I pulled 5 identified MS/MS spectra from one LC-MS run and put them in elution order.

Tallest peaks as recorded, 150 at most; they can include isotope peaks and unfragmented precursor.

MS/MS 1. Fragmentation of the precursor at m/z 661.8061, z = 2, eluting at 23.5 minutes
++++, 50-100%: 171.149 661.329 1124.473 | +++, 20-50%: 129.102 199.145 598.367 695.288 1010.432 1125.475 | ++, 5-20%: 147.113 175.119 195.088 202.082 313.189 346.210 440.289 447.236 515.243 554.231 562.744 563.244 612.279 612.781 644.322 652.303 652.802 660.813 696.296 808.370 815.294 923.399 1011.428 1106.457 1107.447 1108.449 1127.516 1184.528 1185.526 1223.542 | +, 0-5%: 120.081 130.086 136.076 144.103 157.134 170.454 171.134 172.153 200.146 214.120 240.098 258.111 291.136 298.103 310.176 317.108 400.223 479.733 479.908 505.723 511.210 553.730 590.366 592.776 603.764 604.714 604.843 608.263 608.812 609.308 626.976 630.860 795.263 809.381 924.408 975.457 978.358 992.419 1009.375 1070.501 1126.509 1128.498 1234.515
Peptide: VVNSDISC[+58.0055]HYK
P(correct): 90%
Matched peaks: [(1124.47, "y9"), (171.15, "a2"), (1125.48, "y9 13C"), (1010.43, "y8"), (199.15, "b2"), (129.10, "y1-H2O"), (695.29, "y5"), (808.37, "y6"), (923.40, "y7"), (562.74, "y9^2"), (1107.45, "y9-NH3"), (1011.43, "y8 13C"), (612.28, "y10^2"), (563.24, "y9^2 13C"), (554.23, "y9-NH3^2"), (202.08, "int NS"), (447.24, "y3"), (147.11, "y1"), (1106.46, "y9-H2O"), (1223.54, "y10"), (612.78, "y10^2 13C"), (696.30, "y5 13C"), (1108.45, "y9-NH3 13C"), (515.24, "b5"), (313.19, "b3"), (992.42, "y8-H2O"), (809.38, "y6 13C"), (505.72, "y8^2"), (924.41, "y7 13C"), (553.73, "y9-H2O^2"), (608.26, "y4"), (400.22, "b4"), (310.18, "y2"), (214.12, "int VN"), (603.76, "y10-NH3^2"), (317.11, "int NSD"), (136.08, "Imm-Y"), (130.09, "y1-NH3"), (172.15, "a2 13C"), (200.15, "b2 13C")]

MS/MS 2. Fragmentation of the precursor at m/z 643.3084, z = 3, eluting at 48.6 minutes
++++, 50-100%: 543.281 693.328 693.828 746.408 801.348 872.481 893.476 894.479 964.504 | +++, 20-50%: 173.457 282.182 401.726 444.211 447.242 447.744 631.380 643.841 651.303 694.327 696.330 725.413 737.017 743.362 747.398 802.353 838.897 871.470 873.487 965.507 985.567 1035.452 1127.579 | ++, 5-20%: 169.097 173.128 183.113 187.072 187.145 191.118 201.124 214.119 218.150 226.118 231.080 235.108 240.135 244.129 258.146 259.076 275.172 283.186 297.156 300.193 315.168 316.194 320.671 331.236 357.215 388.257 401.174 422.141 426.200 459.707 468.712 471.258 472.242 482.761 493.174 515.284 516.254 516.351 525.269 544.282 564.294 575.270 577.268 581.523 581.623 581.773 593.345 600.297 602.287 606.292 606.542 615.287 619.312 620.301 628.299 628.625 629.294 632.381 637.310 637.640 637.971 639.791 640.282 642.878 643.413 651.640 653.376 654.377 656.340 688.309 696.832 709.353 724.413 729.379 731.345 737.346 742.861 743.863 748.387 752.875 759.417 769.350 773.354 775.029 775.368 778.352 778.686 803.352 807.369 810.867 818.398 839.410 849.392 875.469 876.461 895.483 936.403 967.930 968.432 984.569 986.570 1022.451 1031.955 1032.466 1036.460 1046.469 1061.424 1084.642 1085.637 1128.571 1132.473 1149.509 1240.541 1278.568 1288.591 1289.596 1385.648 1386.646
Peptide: ADKEVPC[+58.0055]YAFDDKLQK
P(correct): 90%
Matched peaks: [(893.48, "y7"), (693.33, "y11^2"), (746.41, "y6"), (801.35, "b7"), (543.28, "b5"), (693.83, "y11^2 13C"), (894.48, "y7 13C"), (631.38, "y5"), (447.24, "y7^2"), (694.33, "y11^2 13C2"), (802.35, "b7 13C"), (1035.45, "b9"), (743.36, "y12^2 13C"), (444.21, "b4"), (1127.58, "y9"), (447.74, "y7^2 13C"), (259.08, "int PC[+58.0055]"), (742.86, "y12^2"), (544.28, "b5 13C"), (426.20, "b4-H2O"), (1128.57, "y9 13C"), (516.35, "y4"), (258.15, "y2-NH3"), (231.08, "int PC[+58.0055]-CO"), (637.31, "prec-H2O^3"), (632.38, "y5 13C"), (1288.59, "y10"), (493.17, "int PC[+58.0055]YA"), (357.22, "int KEV"), (482.76, "y8^2"), (1385.65, "y11"), (422.14, "int PC[+58.0055]Y"), (515.28, "a5"), (1036.46, "b9 13C"), (1386.65, "y11 13C"), (315.17, "b3"), (729.38, "y6-NH3"), (244.13, "int DK"), (895.48, "y7 13C2"), (388.26, "y3"), (1289.60, "y10 13C"), (472.24, "int DKEV"), (275.17, "y2"), (743.86, "y12^2 13C2"), (187.07, "b2"), (316.19, "y5^2"), (401.17, "b7^2"), (525.27, "b5-H2O"), (803.35, "b7 13C2"), (297.16, "b3-H2O"), (564.29, "y9^2"), (773.35, "a7"), (876.46, "y7-H2O 13C"), (637.64, "prec-H2O^3 13C"), (637.97, "prec-H2O^3 13C2"), (875.47, "y7-H2O"), (235.11, "int YA"), (320.67, "b6^2")]

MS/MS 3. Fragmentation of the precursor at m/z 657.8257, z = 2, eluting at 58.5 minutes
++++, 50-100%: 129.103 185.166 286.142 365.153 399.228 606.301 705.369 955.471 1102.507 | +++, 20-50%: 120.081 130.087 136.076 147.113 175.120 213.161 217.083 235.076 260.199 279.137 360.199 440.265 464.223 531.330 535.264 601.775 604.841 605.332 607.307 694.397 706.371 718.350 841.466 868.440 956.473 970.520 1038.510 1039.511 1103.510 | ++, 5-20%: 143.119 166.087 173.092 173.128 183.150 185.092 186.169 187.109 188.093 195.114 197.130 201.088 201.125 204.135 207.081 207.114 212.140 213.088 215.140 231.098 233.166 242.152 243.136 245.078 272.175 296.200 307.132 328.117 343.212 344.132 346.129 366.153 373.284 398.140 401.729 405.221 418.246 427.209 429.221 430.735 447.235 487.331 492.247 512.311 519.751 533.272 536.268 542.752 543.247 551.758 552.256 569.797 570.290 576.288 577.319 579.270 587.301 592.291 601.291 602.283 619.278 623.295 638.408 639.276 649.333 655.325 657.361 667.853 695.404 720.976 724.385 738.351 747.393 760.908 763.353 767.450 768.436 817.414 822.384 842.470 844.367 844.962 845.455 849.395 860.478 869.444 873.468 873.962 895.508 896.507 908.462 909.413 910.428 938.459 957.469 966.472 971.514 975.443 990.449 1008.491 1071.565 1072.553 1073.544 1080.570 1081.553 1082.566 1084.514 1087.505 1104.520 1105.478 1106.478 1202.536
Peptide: LVM[+15.9949]SYVAAVC[+58.0055]GK
P(correct): 90%
Matched peaks: [(185.17, "a2"), (955.47, "y9"), (705.37, "y7"), (606.30, "y6"), (129.10, "y1-H2O"), (1102.51, "y10"), (365.15, "y3"), (213.16, "b2"), (956.47, "y9 13C"), (868.44, "y8"), (1103.51, "y10 13C"), (130.09, "y1-NH3"), (706.37, "y7 13C"), (535.26, "y5"), (147.11, "y1"), (360.20, "b3"), (136.08, "Imm-Y"), (1039.51, "y10-CH4SO 13C"), (1038.51, "y10-CH4SO"), (464.22, "y4"), (607.31, "y6 13C"), (869.44, "y8 13C"), (957.47, "y9 13C2"), (204.14, "y2"), (242.15, "int VAA"), (1104.52, "y10 13C2"), (536.27, "y5 13C"), (592.29, "b5-H2O"), (542.75, "y10-H2O^2"), (187.11, "y2-NH3"), (398.14, "int M[+15.9949]SY"), (649.33, "prec-NH3^2"), (519.75, "y10-CH4SO^2"), (186.17, "a2 13C"), (601.29, "y11^2"), (296.20, "b3-CH4SO"), (1084.51, "y10-H2O"), (447.24, "b4"), (543.25, "y10-H2O^2 13C"), (405.22, "int YVAA"), (366.15, "y3 13C"), (429.22, "b4-H2O"), (551.76, "y10^2")]

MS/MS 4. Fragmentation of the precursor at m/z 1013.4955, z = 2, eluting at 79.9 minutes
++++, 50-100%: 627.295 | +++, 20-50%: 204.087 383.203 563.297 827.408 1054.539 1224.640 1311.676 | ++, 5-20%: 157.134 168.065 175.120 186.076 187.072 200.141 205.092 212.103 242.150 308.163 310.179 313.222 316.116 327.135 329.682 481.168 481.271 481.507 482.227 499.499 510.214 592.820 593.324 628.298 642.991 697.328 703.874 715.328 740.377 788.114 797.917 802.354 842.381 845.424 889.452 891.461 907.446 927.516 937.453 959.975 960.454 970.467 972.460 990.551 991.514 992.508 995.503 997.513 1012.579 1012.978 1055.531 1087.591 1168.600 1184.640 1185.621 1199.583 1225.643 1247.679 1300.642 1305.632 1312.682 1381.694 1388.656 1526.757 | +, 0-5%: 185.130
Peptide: ALGEESQSGLGGLSLPM(+15.99)HQV
P(correct): 99%
Modifications: oxidation on M17; Theoretical neutral mass: 2024.9837 Da; Explained intensity: 55%
Matched peaks: [(627.30, "y5"), (1054.54, "y10"), (1311.68, "y13"), (1224.64, "y12"), (383.20, "y3"), (563.30, "y5-CH4SO"), (827.41, "y7"), (628.30, "y5 13C"), (740.38, "y6"), (1225.64, "y12 13C"), (997.51, "y9"), (1526.76, "y15"), (157.13, "a2"), (1247.68, "y13-CH4SO"), (316.12, "int GEE"), (1312.68, "y13 13C"), (510.21, "int PM(+15.99)HQ"), (187.07, "int GE"), (1055.53, "y10 13C"), (482.23, "b5-H2O"), (697.33, "b7-H2O"), (242.15, "b3"), (802.35, "b8"), (1381.69, "b15-H2O"), (1199.58, "b13"), (972.46, "b10"), (715.33, "b7"), (185.13, "b2")]

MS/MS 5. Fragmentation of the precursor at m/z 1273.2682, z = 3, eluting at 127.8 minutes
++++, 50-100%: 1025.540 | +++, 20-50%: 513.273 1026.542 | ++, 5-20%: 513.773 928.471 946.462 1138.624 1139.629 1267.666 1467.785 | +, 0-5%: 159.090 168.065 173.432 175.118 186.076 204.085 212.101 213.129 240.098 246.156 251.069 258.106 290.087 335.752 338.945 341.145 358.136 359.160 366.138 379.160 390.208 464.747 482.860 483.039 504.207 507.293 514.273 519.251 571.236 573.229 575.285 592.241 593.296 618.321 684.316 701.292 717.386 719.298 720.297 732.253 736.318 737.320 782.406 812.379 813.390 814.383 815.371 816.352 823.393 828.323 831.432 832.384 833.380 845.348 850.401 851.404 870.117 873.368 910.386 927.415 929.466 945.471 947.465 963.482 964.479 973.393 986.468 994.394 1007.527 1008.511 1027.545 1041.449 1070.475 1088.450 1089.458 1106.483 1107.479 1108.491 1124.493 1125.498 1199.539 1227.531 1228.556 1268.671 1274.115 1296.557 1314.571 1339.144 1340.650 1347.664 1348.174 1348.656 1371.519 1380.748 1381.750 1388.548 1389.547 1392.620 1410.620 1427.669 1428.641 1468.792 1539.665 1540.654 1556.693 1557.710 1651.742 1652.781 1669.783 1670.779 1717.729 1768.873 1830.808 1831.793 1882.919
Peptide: EQTYNTLLC[+58.0055]PQDTELQDNWSLELPPNVVEGSAR
P(correct): 90%
Matched peaks: [(1025.54, "y10"), (1026.54, "y10 13C"), (513.27, "y10^2"), (1138.62, "y11"), (513.77, "y10^2 13C"), (1267.67, "y12"), (1467.79, "y14"), (946.46, "b8-NH3"), (1139.63, "y11 13C"), (1107.48, "b9-NH3"), (1268.67, "y12 13C"), (1380.75, "y13"), (945.47, "b8-H2O"), (1027.55, "y10 13C2"), (390.21, "y4"), (1124.49, "b9"), (832.38, "b7-H2O"), (1106.48, "b9-H2O"), (618.32, "y6"), (1468.79, "y14 13C"), (963.48, "b8"), (519.25, "y5"), (833.38, "b7-H2O 13C"), (341.15, "b3-H2O"), (1125.50, "b9 13C"), (1347.66, "y24^2"), (719.30, "b6-H2O"), (1381.75, "y13 13C"), (1348.17, "y24^2 13C"), (850.40, "b7"), (1008.51, "y10-NH3"), (1007.53, "y10-H2O"), (1108.49, "b9-NH3 13C"), (947.47, "b8-NH3 13C"), (720.30, "b6-H2O 13C"), (717.39, "y7"), (464.75, "y9^2"), (1339.14, "y24-NH3^2"), (507.29, "int PPNVV"), (737.32, "b6"), (831.43, "y8"), (1882.92, "y17"), (964.48, "b8 13C"), (1348.66, "y24^2 13C2"), (514.27, "y10^2 13C2"), (175.12, "y1"), (504.21, "b4-H2O"), (851.40, "b7 13C"), (684.32, "int PQDTEL"), (240.10, "b2-H2O"), (258.11, "b2"), (571.24, "int PQDTE"), (246.16, "y2"), (379.16, "int TYN"), (212.10, "int PN"), (359.16, "b3"), (358.14, "int QDN"), (159.09, "Imm-W")]

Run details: Sample source (organism): Mus musculus. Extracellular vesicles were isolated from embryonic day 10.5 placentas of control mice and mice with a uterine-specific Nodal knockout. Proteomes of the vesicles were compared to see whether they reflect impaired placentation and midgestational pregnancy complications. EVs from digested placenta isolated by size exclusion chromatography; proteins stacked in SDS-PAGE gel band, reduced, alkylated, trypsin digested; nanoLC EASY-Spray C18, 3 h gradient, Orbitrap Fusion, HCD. Experimental condition: material: placental extracellular vesicles; time: embryonic day 10.5; extract: size exclusion chromatography EVs, gel band. Digest: trypsin. Analysis was carried out on Orbitrap Fusion.